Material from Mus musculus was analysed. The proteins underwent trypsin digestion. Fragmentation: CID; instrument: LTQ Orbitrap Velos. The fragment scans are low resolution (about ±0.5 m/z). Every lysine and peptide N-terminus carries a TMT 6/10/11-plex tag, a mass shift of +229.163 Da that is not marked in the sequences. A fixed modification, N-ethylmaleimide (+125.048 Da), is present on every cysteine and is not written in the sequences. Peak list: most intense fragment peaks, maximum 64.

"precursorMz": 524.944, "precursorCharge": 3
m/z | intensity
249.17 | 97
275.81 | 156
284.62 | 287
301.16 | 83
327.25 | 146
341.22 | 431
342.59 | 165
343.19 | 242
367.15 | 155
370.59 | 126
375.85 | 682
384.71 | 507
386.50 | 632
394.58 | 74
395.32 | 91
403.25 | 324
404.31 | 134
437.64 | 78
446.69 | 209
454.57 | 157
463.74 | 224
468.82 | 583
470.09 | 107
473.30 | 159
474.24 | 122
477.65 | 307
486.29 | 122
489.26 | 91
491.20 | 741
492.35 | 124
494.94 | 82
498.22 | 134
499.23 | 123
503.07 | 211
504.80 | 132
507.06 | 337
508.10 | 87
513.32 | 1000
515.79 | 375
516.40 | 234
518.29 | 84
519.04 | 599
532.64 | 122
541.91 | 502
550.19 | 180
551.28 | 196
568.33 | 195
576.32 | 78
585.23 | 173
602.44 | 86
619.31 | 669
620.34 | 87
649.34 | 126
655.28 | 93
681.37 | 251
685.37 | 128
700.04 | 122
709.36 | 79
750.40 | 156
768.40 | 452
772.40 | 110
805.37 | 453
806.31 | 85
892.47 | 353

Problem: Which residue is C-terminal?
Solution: Residue: arginine (R).

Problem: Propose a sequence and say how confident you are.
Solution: HSNLSWQSQTR - 99%

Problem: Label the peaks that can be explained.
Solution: [(491.20, "y4"), (375.85, "b5-H2O^2+"), (619.31, "y5"), (519.04, "precursor-H2O^3+"), (384.71, "b5^2+"), (541.91, "b7^2+"), (805.37, "y6"), (768.40, "b5"), (341.22, "b4^2+"), (892.47, "y7"), (403.25, "y6^2+"), (477.65, "b6^2+"), (284.62, "b3^2+"), (681.37, "b4"), (446.69, "y7^2+"), (551.28, "b3-NH3 or y9-H2O^2+"), (568.33, "b3"), (585.23, "b8^2+"), (750.40, "b5-H2O"), (367.15, "b1"), (649.34, "b9^2+"), (492.35, "y4 iso1"), (700.04, "b10^2+"), (620.34, "y5 iso1"), (806.31, "y6 iso1"), (437.64, "y7-H2O^2+"), (576.32, "b8-H2O^2+")]

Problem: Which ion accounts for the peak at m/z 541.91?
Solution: m/z 541.91: b7^2+, the first 7 residues (HSNLSWQ), charge 2+.